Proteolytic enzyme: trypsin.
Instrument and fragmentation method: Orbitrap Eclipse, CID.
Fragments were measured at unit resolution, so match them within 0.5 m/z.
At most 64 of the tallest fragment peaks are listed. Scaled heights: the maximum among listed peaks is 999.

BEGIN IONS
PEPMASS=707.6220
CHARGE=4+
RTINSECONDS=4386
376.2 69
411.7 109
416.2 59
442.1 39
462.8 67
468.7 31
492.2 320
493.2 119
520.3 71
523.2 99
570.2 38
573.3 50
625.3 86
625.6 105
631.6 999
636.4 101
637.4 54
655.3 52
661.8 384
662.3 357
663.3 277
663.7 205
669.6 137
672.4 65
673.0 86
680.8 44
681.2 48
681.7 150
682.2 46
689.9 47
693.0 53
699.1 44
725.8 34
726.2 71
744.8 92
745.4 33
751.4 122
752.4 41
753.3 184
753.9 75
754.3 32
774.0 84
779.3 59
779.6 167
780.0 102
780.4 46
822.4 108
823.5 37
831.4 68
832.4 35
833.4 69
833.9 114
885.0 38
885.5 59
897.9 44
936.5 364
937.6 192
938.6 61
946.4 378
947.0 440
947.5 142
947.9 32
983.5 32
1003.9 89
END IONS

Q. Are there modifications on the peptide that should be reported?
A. Yes. What should be reported: a TMTpro tag on the N-terminus and a TMTpro tag on K15.

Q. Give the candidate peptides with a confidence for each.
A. {"(tmtpro)-AFIDANPESQQPWDK(tmtpro)PGYR": "high"}

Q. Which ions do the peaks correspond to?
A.
376.2	b1
462.8	y5²⁺
492.2	y4
493.2	y4 iso1
523.2	b2
625.3	b9²⁺
631.6	y13³⁺
636.4	b3
637.4	b3 iso1
661.8	y8²⁺
669.6	y14³⁺
751.4	b4
752.4	b4 iso1
753.3	b11²⁺
822.4	b5
823.5	b5 iso1
833.9	y11²⁺
897.9	y12²⁺
936.5	b6
937.6	b6 iso1
947.0	y13²⁺
1003.9	y14²⁺